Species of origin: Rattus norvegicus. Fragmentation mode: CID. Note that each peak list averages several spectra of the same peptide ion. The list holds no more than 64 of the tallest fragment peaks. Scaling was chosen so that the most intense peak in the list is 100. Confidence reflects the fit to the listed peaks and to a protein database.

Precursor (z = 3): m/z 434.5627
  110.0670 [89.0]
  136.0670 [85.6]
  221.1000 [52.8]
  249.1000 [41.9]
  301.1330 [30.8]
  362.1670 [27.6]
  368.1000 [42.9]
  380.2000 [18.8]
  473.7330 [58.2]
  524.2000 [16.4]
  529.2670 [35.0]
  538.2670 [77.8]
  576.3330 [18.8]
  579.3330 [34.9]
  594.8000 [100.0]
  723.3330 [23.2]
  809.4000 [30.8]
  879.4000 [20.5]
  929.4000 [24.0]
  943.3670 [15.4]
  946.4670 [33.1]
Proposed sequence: ILEHDDVGYLK
Estimated confidence: firm, 99%
Mods: none | Formula: C59H92N14O19 | Explained intensity: 53% | Residues whose order the peaks leave open: V7-G8, Y9-K11
Peaks accounted for: y5+ (579.3330) | y7+ (809.4000) | y8+ (946.4670) | y8++ (473.7330) | y9++ (538.2670) | y10++ (594.8000) | b6+ (723.3330) | b6++ (362.1670) | b8+ (879.4000) | y8-NH3+ (929.4000) | y9-H2O++ (529.2670)